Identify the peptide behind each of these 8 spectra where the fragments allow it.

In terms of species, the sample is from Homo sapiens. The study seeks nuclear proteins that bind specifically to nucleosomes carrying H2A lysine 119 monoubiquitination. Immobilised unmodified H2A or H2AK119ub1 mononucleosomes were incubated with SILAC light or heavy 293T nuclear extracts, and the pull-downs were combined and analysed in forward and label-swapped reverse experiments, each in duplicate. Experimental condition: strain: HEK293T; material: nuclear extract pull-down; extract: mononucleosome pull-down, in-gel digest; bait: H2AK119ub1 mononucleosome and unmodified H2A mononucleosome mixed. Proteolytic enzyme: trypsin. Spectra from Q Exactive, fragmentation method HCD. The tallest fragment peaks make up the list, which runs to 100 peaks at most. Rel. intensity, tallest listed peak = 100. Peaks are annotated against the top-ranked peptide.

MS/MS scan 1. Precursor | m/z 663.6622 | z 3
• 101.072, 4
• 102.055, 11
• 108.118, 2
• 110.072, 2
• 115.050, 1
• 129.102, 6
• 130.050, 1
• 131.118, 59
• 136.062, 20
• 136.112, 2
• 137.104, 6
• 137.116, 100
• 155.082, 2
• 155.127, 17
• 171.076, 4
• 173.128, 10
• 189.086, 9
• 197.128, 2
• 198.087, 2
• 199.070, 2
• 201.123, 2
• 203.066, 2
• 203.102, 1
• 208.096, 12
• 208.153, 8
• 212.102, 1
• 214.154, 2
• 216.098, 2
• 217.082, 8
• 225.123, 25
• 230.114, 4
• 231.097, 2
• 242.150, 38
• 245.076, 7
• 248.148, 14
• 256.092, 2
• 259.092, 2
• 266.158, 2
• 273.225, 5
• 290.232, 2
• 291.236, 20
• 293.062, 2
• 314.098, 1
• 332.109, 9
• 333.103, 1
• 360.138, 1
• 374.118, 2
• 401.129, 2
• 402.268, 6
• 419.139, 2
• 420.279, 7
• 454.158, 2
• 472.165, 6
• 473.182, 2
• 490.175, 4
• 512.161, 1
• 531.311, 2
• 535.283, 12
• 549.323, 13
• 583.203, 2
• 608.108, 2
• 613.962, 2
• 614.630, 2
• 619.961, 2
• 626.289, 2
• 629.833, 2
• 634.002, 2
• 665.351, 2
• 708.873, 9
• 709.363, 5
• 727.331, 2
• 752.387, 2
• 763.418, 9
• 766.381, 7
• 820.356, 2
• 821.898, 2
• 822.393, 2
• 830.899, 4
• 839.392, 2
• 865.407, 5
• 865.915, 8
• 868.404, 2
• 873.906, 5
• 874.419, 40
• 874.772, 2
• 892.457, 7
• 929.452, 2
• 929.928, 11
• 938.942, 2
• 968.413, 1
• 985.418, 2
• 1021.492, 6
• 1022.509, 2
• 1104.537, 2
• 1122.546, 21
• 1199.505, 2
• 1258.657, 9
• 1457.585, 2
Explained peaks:
101.072 imm. Q
102.055 imm. E
137.116 y1-H2O
155.127 y1
189.086 internal SE-CO
198.087 internal QS-H2O
199.070 internal SE-H2O
203.066 internal DS
203.102 internal TE-CO
208.153 internal AK[Label:13C(6)15N(2)]
214.154 a2
216.098 internal QS
217.082 internal SE
225.123 b2-NH3
231.097 internal TE
242.150 b2
245.076 internal ED
259.092 internal EE
266.158 y4-H2O^2+
273.225 y2-H2O
291.236 y2
314.098 internal SED-H2O
332.109 internal SED
360.138 internal TEE
374.118 internal DEE
402.268 y3-H2O
419.139 internal SEDS
420.279 y3
531.311 y4-H2O
549.323 y4
629.833 y10^2+
665.351 y11^2+
708.873 y12^2+
763.418 y6
766.381 y13^2+
821.898 y14-H2O^2+
822.393 y14-NH3^2+
830.899 y14^2+
865.407 y15-H2O^2+
865.915 y15-H2O^2+ 13C
874.419 y15^2+
892.457 y7
929.928 y16-NH3^2+
1021.492 y8
1104.537 y9-H2O
1122.546 y9
1258.657 y10
Candidate: LQSEDSAK[Label:13C(6)15N(2)]TEEVDEEK[Label:13C(6)15N(2)]K[Label:13C(6)15N(2)]
How sure: high, 99%
Also possible: n/a
Monoisotopic mass: 1987.9648 Da
Matched intensity: 66%

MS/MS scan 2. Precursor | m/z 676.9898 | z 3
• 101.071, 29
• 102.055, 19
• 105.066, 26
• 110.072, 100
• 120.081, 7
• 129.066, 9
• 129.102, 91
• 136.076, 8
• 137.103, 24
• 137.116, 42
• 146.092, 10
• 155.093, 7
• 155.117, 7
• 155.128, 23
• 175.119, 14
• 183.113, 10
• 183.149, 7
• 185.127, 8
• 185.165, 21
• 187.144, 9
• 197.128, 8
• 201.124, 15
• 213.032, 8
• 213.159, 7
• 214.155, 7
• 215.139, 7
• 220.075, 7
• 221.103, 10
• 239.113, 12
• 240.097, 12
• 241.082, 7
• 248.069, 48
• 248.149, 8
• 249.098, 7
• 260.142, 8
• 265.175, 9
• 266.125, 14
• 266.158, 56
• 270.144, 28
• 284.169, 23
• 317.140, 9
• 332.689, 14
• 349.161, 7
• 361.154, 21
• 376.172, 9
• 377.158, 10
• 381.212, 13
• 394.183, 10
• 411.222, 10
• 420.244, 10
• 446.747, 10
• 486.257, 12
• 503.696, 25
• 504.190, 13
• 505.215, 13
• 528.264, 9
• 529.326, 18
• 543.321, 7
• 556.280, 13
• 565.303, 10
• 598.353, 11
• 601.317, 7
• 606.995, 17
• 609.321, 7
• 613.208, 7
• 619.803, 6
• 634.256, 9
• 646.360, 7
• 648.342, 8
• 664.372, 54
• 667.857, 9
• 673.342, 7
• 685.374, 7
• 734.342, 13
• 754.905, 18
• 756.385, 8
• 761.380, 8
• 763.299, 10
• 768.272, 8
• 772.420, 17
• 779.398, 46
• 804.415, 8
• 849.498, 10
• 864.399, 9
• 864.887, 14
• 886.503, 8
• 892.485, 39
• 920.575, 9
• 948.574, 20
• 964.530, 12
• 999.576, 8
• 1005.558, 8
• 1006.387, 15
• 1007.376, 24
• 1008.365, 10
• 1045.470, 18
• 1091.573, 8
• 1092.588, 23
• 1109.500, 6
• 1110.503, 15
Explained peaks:
101.071 a1
102.055 imm. E
110.072 imm. H
137.116 y1-H2O
155.128 y1
239.113 b2-H2O
240.097 b2-NH3
266.158 y2-H2O
284.169 y2
317.140 b5-H2O^2+
332.689 y5^2+
376.172 b3-H2O
377.158 b3-NH3
381.212 internal DVR[Label:13C(6)15N(4)]
394.183 b3
446.747 y7^2+
503.696 b8-H2O^2+
504.190 b8-NH3^2+
505.215 b4-NH3
565.303 y4
634.256 b5-NH3
646.360 y5-H2O
664.372 y5
761.380 y6-H2O
763.299 b6-NH3
779.398 y6
864.399 b14-H2O^2+
864.887 b14-NH3^2+
892.485 y7
1005.558 y8
1006.387 b8-H2O
1007.376 b8-NH3
Candidate: QQHQEEEDILDVR[Label:13C(6)15N(4)]DEK[Label:13C(6)15N(2)]
How sure: high, 99%
Also possible: n/a
Monoisotopic mass: 2027.9515 Da
Matched intensity: 44%

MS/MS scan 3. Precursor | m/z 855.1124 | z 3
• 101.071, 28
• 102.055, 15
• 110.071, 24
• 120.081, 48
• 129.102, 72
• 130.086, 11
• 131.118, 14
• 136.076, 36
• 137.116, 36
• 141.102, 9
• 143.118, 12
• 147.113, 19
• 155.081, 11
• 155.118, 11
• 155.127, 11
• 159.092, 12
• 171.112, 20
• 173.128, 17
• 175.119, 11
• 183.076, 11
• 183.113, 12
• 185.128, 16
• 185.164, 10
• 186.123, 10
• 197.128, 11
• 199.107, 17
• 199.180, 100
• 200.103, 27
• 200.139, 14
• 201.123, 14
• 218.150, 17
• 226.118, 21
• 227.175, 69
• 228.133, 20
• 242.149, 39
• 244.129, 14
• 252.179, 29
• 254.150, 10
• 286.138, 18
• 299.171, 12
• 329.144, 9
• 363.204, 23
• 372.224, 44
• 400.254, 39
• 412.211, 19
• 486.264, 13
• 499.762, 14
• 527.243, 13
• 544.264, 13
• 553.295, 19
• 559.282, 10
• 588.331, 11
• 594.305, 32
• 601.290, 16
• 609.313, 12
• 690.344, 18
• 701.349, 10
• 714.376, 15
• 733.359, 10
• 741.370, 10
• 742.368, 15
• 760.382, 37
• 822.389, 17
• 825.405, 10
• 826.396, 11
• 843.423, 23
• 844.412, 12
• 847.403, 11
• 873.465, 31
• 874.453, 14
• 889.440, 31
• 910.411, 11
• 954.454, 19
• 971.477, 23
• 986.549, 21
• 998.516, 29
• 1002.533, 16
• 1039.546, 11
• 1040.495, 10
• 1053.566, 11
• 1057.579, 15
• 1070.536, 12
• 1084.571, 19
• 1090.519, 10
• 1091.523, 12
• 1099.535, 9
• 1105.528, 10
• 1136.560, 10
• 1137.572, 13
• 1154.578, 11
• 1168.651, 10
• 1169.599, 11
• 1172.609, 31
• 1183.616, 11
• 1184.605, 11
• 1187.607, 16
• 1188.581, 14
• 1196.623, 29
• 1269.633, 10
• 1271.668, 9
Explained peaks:
101.071 imm. Q
102.055 imm. E
120.081 imm. F
129.102 y1-H2O
130.086 y1-NH3
136.076 imm. Y
147.113 y1
200.139 y2-H2O
201.123 y2-NH3
218.150 y2
226.118 b2-H2O
244.129 b2
372.224 y4
486.264 y5
527.243 b5-NH3
544.264 b5
601.290 y6
609.313 b10^2+
714.376 y7
825.405 y8-H2O
826.396 y8-NH3
843.423 y8
954.454 y9-NH3
971.477 y9
1039.546 b17^2+
1084.571 y10
1136.560 b19-NH3^2+
1183.616 y11
Candidate: DKNSVNFK[Carbamidomethyl]NIYVLQELDNPGAK
How sure: medium, 65%
Also possible: n/a

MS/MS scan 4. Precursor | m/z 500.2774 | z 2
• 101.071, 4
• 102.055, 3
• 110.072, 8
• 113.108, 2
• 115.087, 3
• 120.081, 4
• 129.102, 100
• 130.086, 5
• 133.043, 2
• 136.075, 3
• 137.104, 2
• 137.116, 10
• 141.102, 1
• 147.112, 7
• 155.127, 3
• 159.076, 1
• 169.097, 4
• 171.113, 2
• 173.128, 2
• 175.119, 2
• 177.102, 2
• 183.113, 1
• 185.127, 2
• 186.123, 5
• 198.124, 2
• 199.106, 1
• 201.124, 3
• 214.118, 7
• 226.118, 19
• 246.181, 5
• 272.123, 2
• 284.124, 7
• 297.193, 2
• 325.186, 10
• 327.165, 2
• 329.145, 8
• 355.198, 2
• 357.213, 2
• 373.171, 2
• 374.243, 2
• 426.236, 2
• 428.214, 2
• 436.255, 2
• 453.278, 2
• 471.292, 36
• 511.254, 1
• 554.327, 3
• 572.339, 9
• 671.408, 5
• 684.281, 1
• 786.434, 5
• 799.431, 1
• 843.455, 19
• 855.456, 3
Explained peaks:
101.071 imm. Q
129.102 a1
130.086 y1-NH3
147.112 y1
171.113 internal TP-CO
173.128 internal VT-CO
183.113 internal VT-H2O
186.123 a2
198.124 internal PQ-CO
199.106 internal TP
201.124 internal VT
214.118 b2
226.118 internal PQ
246.181 y2
272.123 internal GDV
325.186 internal PQV
327.165 internal TPQ
329.145 b3
357.213 y3-NH3
373.171 internal GDVT
374.243 y3
426.236 internal VTPQ
428.214 b4
453.278 y4-H2O
471.292 y4
511.254 b5-H2O
554.327 y5-H2O
572.339 y5
671.408 y6
786.434 y7
843.455 y8
Candidate: [Carbamidomethyl]-VGDVTPQVK
How sure: fairly high, 85%
Also possible: n/a
Monoisotopic mass: 998.5397 Da
Matched intensity: 80%

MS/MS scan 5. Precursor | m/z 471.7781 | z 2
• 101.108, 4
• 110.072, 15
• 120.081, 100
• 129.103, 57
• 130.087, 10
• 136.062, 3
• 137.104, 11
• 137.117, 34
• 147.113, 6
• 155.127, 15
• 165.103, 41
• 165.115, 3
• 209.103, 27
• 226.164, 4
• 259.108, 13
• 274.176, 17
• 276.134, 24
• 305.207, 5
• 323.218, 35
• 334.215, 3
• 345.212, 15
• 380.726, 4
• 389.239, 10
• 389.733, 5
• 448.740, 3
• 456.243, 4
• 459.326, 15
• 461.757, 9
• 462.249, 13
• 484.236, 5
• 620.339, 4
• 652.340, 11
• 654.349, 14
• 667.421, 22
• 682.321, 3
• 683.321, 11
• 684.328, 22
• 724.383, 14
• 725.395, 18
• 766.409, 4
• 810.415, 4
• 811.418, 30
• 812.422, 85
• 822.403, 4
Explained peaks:
110.072 imm. H
120.081 imm. F
137.117 y1-H2O
155.127 y1
226.164 y2
259.108 b2-NH3
276.134 b2
305.207 y3-H2O
323.218 y3
334.215 y6^2+
345.212 internal AHK[Label:13C(6)15N(2)]
389.733 y7-NH3^2+
459.326 y4
484.236 b4
620.339 b5
667.421 y6
Candidate: FQAHK[Label:13C(6)15N(2)]PAK[Label:13C(6)15N(2)]
How sure: high, 99%
Also possible: n/a
Monoisotopic mass: 941.5418 Da
Matched intensity: 41%

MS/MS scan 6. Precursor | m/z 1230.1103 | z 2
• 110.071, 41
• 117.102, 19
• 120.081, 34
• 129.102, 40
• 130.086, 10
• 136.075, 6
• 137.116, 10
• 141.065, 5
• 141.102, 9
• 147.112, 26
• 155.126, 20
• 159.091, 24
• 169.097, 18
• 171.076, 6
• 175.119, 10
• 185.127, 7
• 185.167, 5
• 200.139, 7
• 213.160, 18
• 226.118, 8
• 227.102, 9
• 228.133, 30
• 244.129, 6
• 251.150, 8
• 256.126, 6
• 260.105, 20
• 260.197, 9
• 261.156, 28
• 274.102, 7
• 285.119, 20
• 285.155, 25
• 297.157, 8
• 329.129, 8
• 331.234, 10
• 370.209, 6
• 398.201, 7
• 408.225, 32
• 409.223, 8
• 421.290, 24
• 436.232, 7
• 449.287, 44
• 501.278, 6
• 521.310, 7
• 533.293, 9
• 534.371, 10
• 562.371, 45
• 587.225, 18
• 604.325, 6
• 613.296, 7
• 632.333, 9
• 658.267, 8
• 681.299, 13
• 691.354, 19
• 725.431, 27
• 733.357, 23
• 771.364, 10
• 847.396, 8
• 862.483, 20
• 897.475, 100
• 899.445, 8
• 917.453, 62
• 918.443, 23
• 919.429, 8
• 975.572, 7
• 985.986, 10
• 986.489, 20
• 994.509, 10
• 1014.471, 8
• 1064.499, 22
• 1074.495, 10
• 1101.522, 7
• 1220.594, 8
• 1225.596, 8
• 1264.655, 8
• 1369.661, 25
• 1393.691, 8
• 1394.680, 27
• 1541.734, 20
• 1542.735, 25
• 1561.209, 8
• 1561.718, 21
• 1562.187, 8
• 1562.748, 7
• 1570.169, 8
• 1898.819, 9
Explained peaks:
110.071 imm. H
120.081 imm. F
129.102 y1-H2O
130.086 y1-NH3
136.075 imm. Y
147.112 y1
185.167 a2
213.160 b2
260.197 y2
274.102 internal ASD
331.234 y3
421.290 a4
449.287 b4
533.293 y5
534.371 a5
562.371 b5
587.225 internal PESASD
604.325 y6
691.354 y7
725.431 b6
862.483 b7
899.445 y9-H2O
917.453 y9
919.429 b15-H2O^2+
975.572 b8
1074.495 y18^2+
1264.655 b10
1542.735 b12
Candidate: LVVHLYHLC[Carbamidomethyl]Q[Deamidated]MFPESASDAIK
How sure: fairly high, 85%
Also possible: LVVHLYHLC[Carbamidomethyl]QMFPESASDAIK via the M+1 peak - very low, 10%
Deamidation and a 13C precursor both add about 1 Da.
Monoisotopic mass: 2458.2025 Da
Matched intensity: 40%

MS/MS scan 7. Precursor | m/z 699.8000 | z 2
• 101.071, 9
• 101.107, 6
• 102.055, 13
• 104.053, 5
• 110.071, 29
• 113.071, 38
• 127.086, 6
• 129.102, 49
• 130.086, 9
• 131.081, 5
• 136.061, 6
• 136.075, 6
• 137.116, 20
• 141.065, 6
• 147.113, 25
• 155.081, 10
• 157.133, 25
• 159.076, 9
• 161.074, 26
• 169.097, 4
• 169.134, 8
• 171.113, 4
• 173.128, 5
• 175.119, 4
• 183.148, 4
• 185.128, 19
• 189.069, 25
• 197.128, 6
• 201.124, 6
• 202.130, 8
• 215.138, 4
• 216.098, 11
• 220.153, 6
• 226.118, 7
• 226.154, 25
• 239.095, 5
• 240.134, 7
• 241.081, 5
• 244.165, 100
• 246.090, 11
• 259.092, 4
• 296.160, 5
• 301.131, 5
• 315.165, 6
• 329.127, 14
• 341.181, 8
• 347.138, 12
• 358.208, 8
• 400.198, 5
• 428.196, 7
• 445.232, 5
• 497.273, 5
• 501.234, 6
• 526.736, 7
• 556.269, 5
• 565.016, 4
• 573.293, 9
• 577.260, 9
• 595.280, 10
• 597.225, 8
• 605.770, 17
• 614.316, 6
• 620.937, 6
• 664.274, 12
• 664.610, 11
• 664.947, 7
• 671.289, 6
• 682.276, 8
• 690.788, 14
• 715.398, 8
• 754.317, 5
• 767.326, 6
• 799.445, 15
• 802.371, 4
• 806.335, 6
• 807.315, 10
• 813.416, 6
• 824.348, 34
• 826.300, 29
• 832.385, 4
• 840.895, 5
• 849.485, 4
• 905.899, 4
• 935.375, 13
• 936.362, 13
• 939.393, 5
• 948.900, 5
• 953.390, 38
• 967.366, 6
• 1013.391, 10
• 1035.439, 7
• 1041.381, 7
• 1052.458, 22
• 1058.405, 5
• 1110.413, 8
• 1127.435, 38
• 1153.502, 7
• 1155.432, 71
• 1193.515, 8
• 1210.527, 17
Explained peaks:
101.071 imm. Q
101.107 imm. K
102.055 imm. E
104.053 imm. M
129.102 y1-H2O
130.086 y1-NH3
131.081 internal GT-CO
141.065 internal GT-H2O
147.113 y1
159.076 internal GT
161.074 a2
173.128 internal TV-CO
189.069 b2
201.124 internal TV
216.098 internal QS
226.154 y2-H2O
244.165 y2
246.090 b3
329.127 b4-H2O
341.181 y3-NH3
347.138 b4
358.208 y3
428.196 b5-H2O
526.736 y10^2+
556.269 y5-NH3
573.293 y5
577.260 y11^2+
605.770 y12^2+
671.289 y13^2+
690.788 precursor-H2O^2+
767.326 y7
806.335 y8-H2O
807.315 y8-NH3
824.348 y8
826.300 b9
935.375 y9-H2O
953.390 y9
1013.391 a11
1035.439 y10-NH3
1041.381 b11
1052.458 y10
1127.435 a12
1153.502 y11
1155.432 b12
1210.527 y12
Candidate: GMGTVEGGDQSNPK plus a sodium ion in place of a proton (+21.982 Da), site not determined
How sure: fairly high, 90%
Also possible: n/a

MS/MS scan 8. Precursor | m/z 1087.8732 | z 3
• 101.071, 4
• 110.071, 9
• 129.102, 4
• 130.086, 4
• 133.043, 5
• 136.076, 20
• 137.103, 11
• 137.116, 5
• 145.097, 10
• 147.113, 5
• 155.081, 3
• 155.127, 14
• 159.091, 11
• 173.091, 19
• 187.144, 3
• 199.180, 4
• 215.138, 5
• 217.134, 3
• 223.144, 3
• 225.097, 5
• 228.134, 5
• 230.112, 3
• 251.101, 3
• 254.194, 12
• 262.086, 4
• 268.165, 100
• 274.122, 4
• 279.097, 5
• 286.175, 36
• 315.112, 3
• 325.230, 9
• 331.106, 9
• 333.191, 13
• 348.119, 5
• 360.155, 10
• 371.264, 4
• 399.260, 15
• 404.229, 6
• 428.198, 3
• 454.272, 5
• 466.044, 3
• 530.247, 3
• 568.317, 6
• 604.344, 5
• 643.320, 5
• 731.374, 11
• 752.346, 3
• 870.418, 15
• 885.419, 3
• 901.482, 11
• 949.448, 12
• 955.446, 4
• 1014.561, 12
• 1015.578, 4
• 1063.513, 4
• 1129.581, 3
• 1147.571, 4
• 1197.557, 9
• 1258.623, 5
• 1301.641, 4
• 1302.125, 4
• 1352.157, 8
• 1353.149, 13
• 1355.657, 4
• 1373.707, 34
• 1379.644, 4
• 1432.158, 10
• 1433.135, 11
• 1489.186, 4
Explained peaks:
101.071 imm. Q
110.071 imm. H
133.043 imm. C(cam)
136.076 imm. Y
137.116 y1-H2O
145.097 a2
155.081 b2-H2O
155.127 y1
173.091 b2
187.144 internal TI-CO
215.138 internal TI
225.097 internal SH
228.134 internal VQ
251.101 internal SY
254.194 y2
262.086 internal C[Carbamidomethyl]T
268.165 b3-H2O
274.122 internal LC[Carbamidomethyl]
286.175 b3
325.230 y3
360.155 internal PFD
371.264 a4
399.260 b4
454.272 y4
568.317 y5
731.374 y6
901.482 y8
1014.561 y9
1129.581 y10
1301.641 y22^2+
1352.157 y23^2+
1373.707 y12
1432.158 y24^2+
Candidate: ATILC[Carbamidomethyl]TSYVQFK[Label:13C(6)15N(2)]EDSHPFDLGLYNEAVK[Label:13C(6)15N(2)]
How sure: high, 99%
Also possible: n/a
Monoisotopic mass: 3260.6035 Da
Matched intensity: 66%